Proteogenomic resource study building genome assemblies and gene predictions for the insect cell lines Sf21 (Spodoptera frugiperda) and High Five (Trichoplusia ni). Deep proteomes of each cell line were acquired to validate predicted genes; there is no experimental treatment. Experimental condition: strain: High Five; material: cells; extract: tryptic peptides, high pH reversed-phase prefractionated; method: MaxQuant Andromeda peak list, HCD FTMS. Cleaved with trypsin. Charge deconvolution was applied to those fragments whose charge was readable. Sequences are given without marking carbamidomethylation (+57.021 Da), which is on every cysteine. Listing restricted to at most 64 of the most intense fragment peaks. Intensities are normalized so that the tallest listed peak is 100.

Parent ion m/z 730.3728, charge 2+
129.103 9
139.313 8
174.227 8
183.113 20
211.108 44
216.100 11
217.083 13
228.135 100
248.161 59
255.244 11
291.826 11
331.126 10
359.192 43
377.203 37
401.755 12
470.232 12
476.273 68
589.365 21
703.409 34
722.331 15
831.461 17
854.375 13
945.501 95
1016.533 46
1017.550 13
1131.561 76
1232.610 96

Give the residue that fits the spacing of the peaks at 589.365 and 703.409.
The gap equals 114.044 and corresponds to asparagine (N), which has a residue mass of 114.043.

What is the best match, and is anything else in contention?
LNTDANQNIVETK - 0.99

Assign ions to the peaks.
228.135  b2
1232.610  y11
945.501  y8
1131.561  y10
476.273  y4
248.161  y2
1016.533  y9
211.108  b2-NH3
359.192  y3-H2O
377.203  y3
703.409  y6
589.365  y5
831.461  y7
217.083  int(TD)
854.375  b8-NH3
216.100  int(NT)
331.126  int(NTD)
129.103  y1-H2O

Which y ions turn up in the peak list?
y2, y3, y4, y5, y6, y7, y8, y9, y10 and y11.